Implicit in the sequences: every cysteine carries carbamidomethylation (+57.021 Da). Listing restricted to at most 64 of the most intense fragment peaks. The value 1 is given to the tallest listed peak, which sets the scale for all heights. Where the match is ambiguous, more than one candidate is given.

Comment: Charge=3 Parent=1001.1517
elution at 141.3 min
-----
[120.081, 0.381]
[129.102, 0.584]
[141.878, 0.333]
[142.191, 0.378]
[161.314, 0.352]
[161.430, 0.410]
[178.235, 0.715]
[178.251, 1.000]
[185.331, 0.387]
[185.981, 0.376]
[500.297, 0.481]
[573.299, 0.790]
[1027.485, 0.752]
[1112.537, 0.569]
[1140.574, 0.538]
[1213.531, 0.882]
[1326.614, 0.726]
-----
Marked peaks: 120.08 -> immonium F, 129.10 -> y_1-H2O, 573.30 -> b_5, 1027.49 -> b_9, 1140.57 -> b_10, 1213.53 -> y_10, 1326.61 -> y_11
Likeliest peptide: RDTSLPNDQLFGFLAITKDDDDETFK [60%]; anything else [40%]
Observed mass: 3000.433 Da

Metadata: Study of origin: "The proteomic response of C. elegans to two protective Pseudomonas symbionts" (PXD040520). Sample source (organism): Caenorhabditis elegans. Sample conditions: material: whole body; genotype: wild type; treatment: Escherichia coli OP50 (control); time: 12 h post L4 (young adult); medium: peptone-free medium plates. Digestion of the proteins employed trypsin. MS instrument: Orbitrap Fusion Lumos | fragmentation: HCD.